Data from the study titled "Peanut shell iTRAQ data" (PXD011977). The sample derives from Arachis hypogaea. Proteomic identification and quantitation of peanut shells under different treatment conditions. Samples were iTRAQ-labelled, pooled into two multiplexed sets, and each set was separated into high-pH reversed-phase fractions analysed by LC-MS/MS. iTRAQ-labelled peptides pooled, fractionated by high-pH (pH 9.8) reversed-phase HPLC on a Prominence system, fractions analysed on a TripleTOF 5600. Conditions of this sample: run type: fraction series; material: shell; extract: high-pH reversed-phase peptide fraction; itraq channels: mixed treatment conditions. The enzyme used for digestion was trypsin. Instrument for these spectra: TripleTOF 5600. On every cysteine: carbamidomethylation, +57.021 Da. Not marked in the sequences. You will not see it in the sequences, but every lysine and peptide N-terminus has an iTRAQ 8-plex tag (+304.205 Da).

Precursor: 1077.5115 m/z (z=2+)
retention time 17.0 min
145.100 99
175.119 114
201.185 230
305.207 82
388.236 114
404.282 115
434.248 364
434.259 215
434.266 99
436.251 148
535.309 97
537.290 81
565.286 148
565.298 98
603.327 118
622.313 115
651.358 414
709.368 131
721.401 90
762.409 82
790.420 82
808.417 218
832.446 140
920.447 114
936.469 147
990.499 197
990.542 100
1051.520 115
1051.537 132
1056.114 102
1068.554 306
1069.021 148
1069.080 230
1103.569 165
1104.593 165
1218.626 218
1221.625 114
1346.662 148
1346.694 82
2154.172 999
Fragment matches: {"y1 +R": 175.119, "y3 +VN": 388.236, "y5 +SQ": 603.327, "y10": 990.499, "y11 +L": 1103.569, "y12 +D": 1218.626, "y13 +Q": 1346.662, "b1 +E": 434.259, "b2 +M": 565.298, "b3 +G": 622.313, "b5 +SV": 808.417, "b6 +Q": 936.469, "b7 +D": 1051.520, "b9 +LG": 1221.625, "b5-H2O": 790.420, "p-H2O++": 1068.554, "p-NH3++": 1069.021}
Best candidate: EMGSVQDLGTASASQVNR, very high
Modifications: only the fixed ones | Share of listed intensity explained: 38% | Species: Arachis hypogaea | Observed mass: 2153.008 Da | Residues whose order the peaks leave open: S4-V5, T10-A13, S14-Q15, V16-N17